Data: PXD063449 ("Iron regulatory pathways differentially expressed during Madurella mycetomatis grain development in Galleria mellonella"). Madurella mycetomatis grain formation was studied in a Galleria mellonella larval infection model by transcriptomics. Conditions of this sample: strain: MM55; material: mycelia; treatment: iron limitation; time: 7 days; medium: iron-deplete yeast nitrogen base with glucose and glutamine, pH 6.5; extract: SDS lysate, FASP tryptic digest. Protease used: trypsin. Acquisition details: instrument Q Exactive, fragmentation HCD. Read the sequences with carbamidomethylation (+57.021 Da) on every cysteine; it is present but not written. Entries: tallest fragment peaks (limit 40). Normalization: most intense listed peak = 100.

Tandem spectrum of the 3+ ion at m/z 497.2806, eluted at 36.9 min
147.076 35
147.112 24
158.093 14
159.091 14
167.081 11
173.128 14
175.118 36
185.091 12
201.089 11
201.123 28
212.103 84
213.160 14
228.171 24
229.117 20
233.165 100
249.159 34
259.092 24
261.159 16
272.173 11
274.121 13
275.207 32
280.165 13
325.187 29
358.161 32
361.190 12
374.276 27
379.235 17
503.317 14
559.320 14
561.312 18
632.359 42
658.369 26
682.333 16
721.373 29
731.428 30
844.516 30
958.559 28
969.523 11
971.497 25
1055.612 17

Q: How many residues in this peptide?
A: Residues: 13.

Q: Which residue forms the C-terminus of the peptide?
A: That is lysine (K).

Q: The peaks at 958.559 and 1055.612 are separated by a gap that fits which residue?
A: The spacing of 97.053 matches proline (P), whose residue mass is 97.053.

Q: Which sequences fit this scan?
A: FLSSPNLVEEVKK
How sure: almost certain

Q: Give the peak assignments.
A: 147.112: y1, 233.165: a2, 261.159: b2, 275.207: y2, 325.187: internal PNL, 358.161: internal VEE, 374.276: y3, 503.317: y4, 632.359: y5, 731.428: y6, 844.516: y7, 958.559: y8, 1055.612: y9